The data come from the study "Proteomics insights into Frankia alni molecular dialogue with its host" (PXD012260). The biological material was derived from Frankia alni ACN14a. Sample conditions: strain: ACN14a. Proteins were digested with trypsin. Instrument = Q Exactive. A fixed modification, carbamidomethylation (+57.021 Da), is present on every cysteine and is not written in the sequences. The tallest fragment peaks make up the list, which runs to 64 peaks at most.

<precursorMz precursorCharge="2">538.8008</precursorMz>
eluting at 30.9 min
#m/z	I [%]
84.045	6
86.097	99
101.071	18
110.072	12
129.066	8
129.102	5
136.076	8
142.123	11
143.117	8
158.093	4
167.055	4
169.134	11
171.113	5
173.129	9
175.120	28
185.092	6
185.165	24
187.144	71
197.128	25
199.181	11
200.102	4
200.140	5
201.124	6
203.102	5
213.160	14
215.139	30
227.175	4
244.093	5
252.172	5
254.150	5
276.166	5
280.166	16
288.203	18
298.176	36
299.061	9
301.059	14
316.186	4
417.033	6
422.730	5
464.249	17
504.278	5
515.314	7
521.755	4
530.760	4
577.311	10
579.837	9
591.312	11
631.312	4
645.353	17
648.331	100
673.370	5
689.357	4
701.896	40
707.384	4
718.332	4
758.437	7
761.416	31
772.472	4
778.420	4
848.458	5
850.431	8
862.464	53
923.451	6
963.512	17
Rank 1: ITTIGSSELR - 99%
Molecular formula: C45H81N13O17 | Protein match: Endopeptidase (FRAAL2215, Q0RNM2) | Residues: 208-217 | Order taken from the database: S7-E8
Fragment annotation: 175.120 [y1], 288.203 [y2], 504.278 [y4], 591.312 [y5], 648.331 [y6], 761.416 [y7], 862.464 [y8], 963.512 [y9], 215.139 [b2], 316.186 [b3], 158.093 [y1-NH3], 631.312 [y6-NH3], 422.730 [y8-H2O++], 197.128 [b2-H2O], 298.176 [b3-H2O], 187.144 [a2], 143.117 [IG-CO internal], 171.113 [IG internal], 185.092 [TT-H2O internal], 203.102 [TT internal], 84.045 [Imm-E-H2O], 86.097 [Imm-L/I]